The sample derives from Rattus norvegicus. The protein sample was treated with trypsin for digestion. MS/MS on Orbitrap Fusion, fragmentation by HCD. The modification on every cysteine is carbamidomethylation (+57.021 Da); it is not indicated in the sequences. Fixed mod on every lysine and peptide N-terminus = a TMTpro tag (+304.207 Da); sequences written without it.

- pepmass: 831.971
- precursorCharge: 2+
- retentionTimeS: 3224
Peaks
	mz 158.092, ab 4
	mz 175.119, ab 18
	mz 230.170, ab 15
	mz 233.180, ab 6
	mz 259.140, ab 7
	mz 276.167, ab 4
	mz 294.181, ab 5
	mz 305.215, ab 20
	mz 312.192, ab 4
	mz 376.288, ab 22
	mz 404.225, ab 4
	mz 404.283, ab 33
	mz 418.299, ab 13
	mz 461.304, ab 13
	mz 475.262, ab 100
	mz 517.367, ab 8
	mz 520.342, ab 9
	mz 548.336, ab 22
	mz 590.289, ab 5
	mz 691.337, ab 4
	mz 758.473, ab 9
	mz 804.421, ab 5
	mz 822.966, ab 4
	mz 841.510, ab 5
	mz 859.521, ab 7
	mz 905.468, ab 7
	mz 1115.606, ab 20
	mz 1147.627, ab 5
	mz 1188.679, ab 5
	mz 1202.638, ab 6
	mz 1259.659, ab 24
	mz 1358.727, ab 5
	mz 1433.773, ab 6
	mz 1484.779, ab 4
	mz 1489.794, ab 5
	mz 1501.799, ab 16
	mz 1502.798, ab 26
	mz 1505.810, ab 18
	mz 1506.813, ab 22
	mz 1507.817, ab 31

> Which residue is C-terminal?
It is arginine (R).

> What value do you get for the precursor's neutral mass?
1661.927 Da, which is the difference m/z − 1.00728 multiplied by 2.

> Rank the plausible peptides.
VGSPLTLTDAQTR
Estimated confidence: very strong, 99%

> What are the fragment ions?
158.092 = y_1-NH3 | 175.119 = y_1 | 259.140 = y_2-NH3 | 276.167 = y_2 | 294.181 = internal-PLT-H2O | 305.215 = whole tag | 312.192 = internal-PLT | 376.288 = a_1 | 404.225 = y_3 | 404.283 = b_1 | 461.304 = b_2 | 475.262 = y_4 | 520.342 = a_3 | 548.336 = b_3 | 590.289 = y_5 | 691.337 = y_6 | 758.473 = b_5 | 804.421 = y_7 | 822.966 = prec-H2O++ | 841.510 = b_6-H2O | 859.521 = b_6 | 905.468 = y_8 | 1115.606 = y_10 | 1188.679 = b_9 | 1202.638 = y_11 | 1259.659 = y_12